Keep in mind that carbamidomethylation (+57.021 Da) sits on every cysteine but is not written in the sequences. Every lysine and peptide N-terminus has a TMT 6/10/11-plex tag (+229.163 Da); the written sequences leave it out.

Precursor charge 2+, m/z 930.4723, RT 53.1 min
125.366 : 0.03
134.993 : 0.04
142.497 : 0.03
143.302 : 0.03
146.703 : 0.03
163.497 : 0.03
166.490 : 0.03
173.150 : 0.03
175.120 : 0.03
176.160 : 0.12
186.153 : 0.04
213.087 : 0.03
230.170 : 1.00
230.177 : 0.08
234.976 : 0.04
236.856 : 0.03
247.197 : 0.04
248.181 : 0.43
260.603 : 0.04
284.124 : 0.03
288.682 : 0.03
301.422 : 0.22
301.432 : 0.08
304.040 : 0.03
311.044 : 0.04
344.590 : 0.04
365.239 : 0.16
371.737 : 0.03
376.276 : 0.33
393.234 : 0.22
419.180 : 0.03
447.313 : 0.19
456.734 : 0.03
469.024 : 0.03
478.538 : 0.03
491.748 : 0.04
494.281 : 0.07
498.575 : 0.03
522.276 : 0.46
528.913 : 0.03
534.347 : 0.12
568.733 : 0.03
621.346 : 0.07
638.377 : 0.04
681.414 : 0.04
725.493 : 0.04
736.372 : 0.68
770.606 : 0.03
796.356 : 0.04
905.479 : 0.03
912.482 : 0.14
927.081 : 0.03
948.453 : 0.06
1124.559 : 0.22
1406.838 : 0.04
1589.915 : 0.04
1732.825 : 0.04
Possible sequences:
  YQ(+0.98)VDPDACFSAK, probability 99%
Precursor mass error: +6.6 ppm
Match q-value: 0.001
From protein: Non-selective voltage-gated ion channel VDAC1 (Vdac1, Q60932)
Position in protein: 238-249
Organism: Mus musculus
Observed mass: 1858.930 Da
Order taken from the database: P5-D6, A7-C8
Annotated peaks:
tag ion 230.170
b4 736.372
b2 522.276
y1 376.276
y8 1124.559
b1 393.234
y2 447.313
a1 365.239
y6 912.482
y3 534.347
a2 494.281
b3 621.346
b6 948.453
y4 681.414
internal PDA 284.124
internal DP 213.087

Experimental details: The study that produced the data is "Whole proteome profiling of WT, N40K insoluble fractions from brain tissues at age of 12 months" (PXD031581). The sample under study is from Mus musculus. The sample: run type: fraction series; material: hippocampus; time: 12 months of age; extract: RIPA-insoluble fraction (8 M urea, 2% SDS); tmt mix: wild type and N40K transgenic; fraction: 35. Peptides were produced with trypsin as the protease. MS2 spectra: HCD, acquired on Q Exactive HF.